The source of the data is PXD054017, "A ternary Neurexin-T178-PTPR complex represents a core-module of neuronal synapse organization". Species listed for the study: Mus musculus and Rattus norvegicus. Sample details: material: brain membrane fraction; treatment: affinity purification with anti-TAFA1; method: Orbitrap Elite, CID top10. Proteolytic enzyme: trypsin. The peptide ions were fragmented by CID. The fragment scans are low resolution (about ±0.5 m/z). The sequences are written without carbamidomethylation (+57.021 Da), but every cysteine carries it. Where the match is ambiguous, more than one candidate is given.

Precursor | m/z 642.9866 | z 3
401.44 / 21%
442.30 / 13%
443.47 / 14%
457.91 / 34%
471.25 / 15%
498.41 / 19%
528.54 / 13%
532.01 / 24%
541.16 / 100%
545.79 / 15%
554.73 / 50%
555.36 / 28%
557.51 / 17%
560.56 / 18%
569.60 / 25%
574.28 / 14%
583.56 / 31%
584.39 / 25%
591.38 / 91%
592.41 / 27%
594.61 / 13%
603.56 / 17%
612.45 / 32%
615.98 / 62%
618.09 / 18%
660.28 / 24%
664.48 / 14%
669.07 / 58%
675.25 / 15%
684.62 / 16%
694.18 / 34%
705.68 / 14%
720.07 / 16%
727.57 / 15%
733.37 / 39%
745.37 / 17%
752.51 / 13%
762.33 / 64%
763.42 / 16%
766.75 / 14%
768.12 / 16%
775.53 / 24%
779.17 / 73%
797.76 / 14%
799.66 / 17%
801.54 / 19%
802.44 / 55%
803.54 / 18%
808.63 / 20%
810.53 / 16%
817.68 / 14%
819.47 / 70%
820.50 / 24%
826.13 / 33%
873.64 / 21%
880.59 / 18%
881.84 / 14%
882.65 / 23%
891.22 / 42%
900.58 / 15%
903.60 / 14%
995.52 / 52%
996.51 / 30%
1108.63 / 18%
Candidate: GYIHYVFDLGNGPSLM(ox)K
P(correct): 99%
Close rivals: none close
Formula: C89H131N21O25S; Monoisotopic mass: 1925.9346 Da; Mass error: +1.8 ppm; Bonds covered: 9 of 16; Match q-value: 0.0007
Fragment ions: 471.25 is b4, 498.41 is b8++, 554.73 is b9++, 583.56 is b10++, 591.38 is y5, 592.41 is y5 M+1, 669.07 is b12++, 733.37 is b6, 745.37 is y7-NH3, 762.33 is y7, 763.42 is y7 M+1, 797.76 is y14++, 808.63 is b15-H2O++, 817.68 is b15++, 819.47 is y8, 820.50 is y8 M+1, 891.22 is b16++, 995.52 is b8, 996.51 is b8 M+1, 1108.63 is b9